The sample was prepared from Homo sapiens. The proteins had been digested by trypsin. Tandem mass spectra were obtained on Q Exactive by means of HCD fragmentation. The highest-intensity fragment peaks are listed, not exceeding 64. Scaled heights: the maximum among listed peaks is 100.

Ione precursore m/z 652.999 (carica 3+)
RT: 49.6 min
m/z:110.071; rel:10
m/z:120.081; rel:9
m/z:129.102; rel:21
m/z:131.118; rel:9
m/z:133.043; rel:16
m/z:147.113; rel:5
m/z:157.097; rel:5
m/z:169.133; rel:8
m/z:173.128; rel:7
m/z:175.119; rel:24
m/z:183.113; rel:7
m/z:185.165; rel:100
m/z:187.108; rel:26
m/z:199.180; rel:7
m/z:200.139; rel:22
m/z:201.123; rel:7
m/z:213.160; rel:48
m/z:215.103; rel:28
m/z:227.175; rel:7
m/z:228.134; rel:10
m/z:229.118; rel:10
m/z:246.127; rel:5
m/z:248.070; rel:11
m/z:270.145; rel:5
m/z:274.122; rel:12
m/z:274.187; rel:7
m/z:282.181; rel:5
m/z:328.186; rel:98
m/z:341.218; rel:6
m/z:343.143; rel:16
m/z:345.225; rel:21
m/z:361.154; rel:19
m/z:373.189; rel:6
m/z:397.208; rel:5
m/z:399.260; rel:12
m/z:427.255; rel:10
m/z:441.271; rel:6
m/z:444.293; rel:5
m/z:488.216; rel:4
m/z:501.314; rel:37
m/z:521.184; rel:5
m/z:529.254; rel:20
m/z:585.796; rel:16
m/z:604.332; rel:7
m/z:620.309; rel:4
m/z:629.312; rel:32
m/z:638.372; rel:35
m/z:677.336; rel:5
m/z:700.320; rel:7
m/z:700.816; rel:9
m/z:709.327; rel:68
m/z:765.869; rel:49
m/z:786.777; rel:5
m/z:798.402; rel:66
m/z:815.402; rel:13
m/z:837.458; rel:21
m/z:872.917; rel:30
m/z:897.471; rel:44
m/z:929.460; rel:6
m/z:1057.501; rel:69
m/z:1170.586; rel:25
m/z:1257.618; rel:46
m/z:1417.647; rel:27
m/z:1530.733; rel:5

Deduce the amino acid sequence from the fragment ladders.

The uncharged mass of the precursor at m/z 652.999 (3+) is 1955.975 Da.

y series, C-terminal end first, starting from the mass of water plus a proton (19.018):
y1 175.119: +156.101 = R
y2 274.187: +99.068 = V
y3 345.225: +71.038 = A
y4 444.293: +99.068 = V
y5 501.314: +57.021 = G
y6 638.372: +137.058 = H
y7 798.402: +160.030 = C(+57.02)
y8 897.471: +99.069 = V
y9 1057.501: +160.030 = C(+57.02)
y10 1170.586: +113.085 = L/I
y11 1257.618: +87.032 = S
y12 1417.647: +160.029 = C(+57.02)
y13 1530.733: +113.086 = L/I
Step from the final y ion to the whole peptide (MH+): 426.25 = an open gap

b series, read from the N-terminus, beginning at a proton (1.007):
b2 213.160: +212.153 = a gap that may be L/I + V (this step gives no order)
b3 328.186: +115.026 = D
b4 427.255: +99.069 = V

Sequence with mass gaps: [gap 212.153]DVLC[Carbamidomethyl]SLC[Carbamidomethyl]VC[Carbamidomethyl]HGVAVR. Mass does not tell L from I, so L stands for either.

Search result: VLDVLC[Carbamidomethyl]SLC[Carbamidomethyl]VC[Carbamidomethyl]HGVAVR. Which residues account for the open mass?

212.153: VL, 212.152 by calculation
Whole peptide: calculated 1955.974 Da, measured 1955.975.

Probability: 99%
Annotation:
* 110.071 = immonium H
* 129.102 = int. GV-CO
* 133.043 = immonium C(cam)
* 157.097 = int. GV
* 173.128 = int. SL-CO
* 175.119 = y(1)
* 183.113 = int. SL-H2O
* 185.165 = a(2)
* 187.108 = int. DV-CO
* 201.123 = int. SL
* 213.160 = b(2)
* 215.103 = int. DV
* 228.134 = int. GVA
* 229.118 = int. LD
* 246.127 = int. LC[Carbamidomethyl]-CO
* 248.070 = int. C[Carbamidomethyl]S
* 274.122 = int. LC[Carbamidomethyl]
* 274.187 = y(2)
* 328.186 = b(3)
* 343.143 = int. LC[Carbamidomethyl]S-H2O
* 345.225 = y(3)
* 361.154 = int. LC[Carbamidomethyl]S
* 373.189 = int. VLC[Carbamidomethyl]
* 399.260 = a(4)
* 427.255 = b(4)
* 441.271 = int. LDVL
* 444.293 = y(4)
* 488.216 = int. DVLC[Carbamidomethyl]
* 501.314 = y(5)
* 521.184 = int. C[Carbamidomethyl]SLC[Carbamidomethyl]
* 529.254 = y(9)^2
* 585.796 = y(10)^2
* 620.309 = y(11)-H2O^2
* 629.312 = y(11)^2
* 638.372 = y(6)
* 700.320 = y(12)-H2O^2
* 700.816 = y(12)-NH3^2
* 709.327 = y(12)^2
* 765.869 = y(13)^2
* 798.402 = y(7)
* 815.402 = y(14)^2
* 872.917 = y(15)^2
* 897.471 = y(8)
* 929.460 = y(16)^2
* 1057.501 = y(9)
* 1170.586 = y(10)
* 1257.618 = y(11)
* 1417.647 = y(12)
* 1530.733 = y(13)